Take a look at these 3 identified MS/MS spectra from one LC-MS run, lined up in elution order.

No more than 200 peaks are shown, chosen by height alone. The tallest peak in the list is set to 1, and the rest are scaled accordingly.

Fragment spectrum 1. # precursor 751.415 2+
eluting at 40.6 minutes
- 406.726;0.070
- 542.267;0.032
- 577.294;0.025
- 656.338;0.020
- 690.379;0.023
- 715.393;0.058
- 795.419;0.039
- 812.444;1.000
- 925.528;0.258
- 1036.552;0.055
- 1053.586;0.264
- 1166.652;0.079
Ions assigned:
812.444  y7
1053.586  y9
925.528  y8
1166.652  y10
406.726  y7++
715.393  y6
1036.552  y9-NH3
795.419  y7-NH3
577.294  b5
690.379  b6
Best match: AYTLQLPPLWSGR
Conf.: 0.90
Chemical formula: C71H108N18O18
Order taken from the database: A1-T3, P8-R13

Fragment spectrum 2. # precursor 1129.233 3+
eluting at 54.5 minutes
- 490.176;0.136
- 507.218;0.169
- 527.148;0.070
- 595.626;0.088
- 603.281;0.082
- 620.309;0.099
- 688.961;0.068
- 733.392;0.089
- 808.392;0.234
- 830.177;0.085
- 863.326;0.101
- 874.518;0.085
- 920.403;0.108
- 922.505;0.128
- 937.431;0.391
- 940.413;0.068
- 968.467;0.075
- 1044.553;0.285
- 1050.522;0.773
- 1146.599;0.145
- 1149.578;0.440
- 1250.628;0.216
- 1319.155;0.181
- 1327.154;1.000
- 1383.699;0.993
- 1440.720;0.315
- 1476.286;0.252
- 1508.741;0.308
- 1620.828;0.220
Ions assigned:
1327.154  y23++
1383.699  y24++
1050.522  y9
1149.578  y10
937.431  y8
1044.553  y18++
808.392  y7
1620.828  y14
1250.628  y11
507.218  b5
922.505  y16-H2O++
920.403  y8-NH3
620.309  b6
733.392  b7
603.281  b6-NH3
Best match: SYANALISSFEDPEKILEQTVIEMNSDLTK
Conf.: 0.90
Chemical formula: C148H237N35O53S
Order taken from the database: S1-A5, S8-D12, P13-I16, L17-Q19, M24-K30

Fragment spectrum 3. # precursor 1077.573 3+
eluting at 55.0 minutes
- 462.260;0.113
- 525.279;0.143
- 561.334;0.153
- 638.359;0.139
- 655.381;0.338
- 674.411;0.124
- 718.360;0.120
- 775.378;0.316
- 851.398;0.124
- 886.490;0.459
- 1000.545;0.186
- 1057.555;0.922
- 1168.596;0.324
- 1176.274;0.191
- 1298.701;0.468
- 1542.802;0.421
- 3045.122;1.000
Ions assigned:
1057.555  y10
1298.701  y12
886.490  y8
1542.802  b14
655.381  b6
1168.596  y11-NH3
1000.545  y9
561.334  y5
525.279  b5-NH3
638.359  b6-NH3
674.411  y6
462.260  y4
Best match: LSNLNLPSNTLFDLFSGVLQGNPDIVESVK
Conf.: 0.90
Chemical formula: C145H232N36O47
Order taken from the database: L1-L6, P7-L14, F15-V18, L19-Q20, P23-D24, E27-K30

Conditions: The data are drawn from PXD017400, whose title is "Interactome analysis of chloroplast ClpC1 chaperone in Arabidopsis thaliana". The specimen is from Arabidopsis thaliana. Sample details: material: rosette leaf, StrepTactin affinity eluate. The protease here was trypsin. The measurements were made on Q Exactive.